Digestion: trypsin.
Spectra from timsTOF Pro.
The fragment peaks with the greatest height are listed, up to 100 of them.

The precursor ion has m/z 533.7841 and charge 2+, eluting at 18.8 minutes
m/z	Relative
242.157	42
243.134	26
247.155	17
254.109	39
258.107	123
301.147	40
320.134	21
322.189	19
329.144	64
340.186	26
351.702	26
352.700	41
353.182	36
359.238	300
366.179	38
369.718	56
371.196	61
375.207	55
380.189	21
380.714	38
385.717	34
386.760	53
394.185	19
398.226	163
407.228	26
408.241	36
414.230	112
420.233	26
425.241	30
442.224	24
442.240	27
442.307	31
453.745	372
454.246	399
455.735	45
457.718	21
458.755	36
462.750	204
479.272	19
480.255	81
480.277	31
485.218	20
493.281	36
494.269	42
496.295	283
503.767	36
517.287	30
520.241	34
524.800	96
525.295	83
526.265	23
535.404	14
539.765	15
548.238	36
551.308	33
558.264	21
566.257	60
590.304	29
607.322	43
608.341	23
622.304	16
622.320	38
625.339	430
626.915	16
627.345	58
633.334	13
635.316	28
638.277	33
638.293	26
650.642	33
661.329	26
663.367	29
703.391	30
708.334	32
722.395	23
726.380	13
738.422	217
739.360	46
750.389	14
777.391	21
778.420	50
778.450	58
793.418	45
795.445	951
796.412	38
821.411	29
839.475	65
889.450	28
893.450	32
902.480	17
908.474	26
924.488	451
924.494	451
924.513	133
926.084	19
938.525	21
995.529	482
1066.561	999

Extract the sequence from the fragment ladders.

The precursor m/z of 533.7841 at charge 2+ translates to a neutral mass of 1065.554 Da.

y series, C-terminal residue first, counted from water plus a proton (19.018):
y(n) 359.238: +340.220 = a gap, left open
y(n) 496.295: +137.057 = H
y(n) 625.339: +129.044 = E
y(n) 738.422: +113.083 = L/I
y(n) 795.445: +57.023 = G
y(n) 924.488: +129.043 = E
y(n) 995.529: +71.041 = A
Mass difference, last y ion to MH+: 71.03 = A

For the b series, read from the N-terminus and start from a proton (1.007):
b(n) 329.144: +328.137 = a gap, left open
b(n) 442.224: +113.080 = L/I
b(n) 708.334: +266.110 = tentatively E + H, order unknown
b(n) 821.411: +113.077 = L/I
Step from the last b ion to MH+ less water: 227.14 = tentatively A + R, or L/I + N, or Q + V, order unknown

So far the sequence reads AAEGLEHL[gap 227.14], with masses in place of the unread parts. L is written for L/I.

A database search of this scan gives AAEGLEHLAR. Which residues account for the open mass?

227.14 Da is AR, whose residues add up to 227.138.
Its calculated mass is 1065.557 Da, and the precursor gives 1065.554.

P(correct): 0.99
Fragment annotation: 359.238 = y3; 496.295 = y4; 625.339 = y5; 738.422 = y6; 369.718 = y6++; 795.445 = y7; 398.226 = y7++; 924.488 = y8; 462.750 = y8++; 995.529 = y9; 329.144 = b4; 442.224 = b5; 708.334 = b7; 821.411 = b8; 479.272 = y4-NH3; 607.322 = y5-H2O; 778.420 = y7-NH3; 453.745 = y8-H2O++; 254.109 = b3-H2O; 301.147 = a4; 414.230 = a5; 793.418 = a8; 1066.561 = parent; 243.134 = LE internal; 258.107 = AEG internal; 322.189 = HLA internal; 380.189 = LEH internal; 454.246 = y8-H2O++ M+1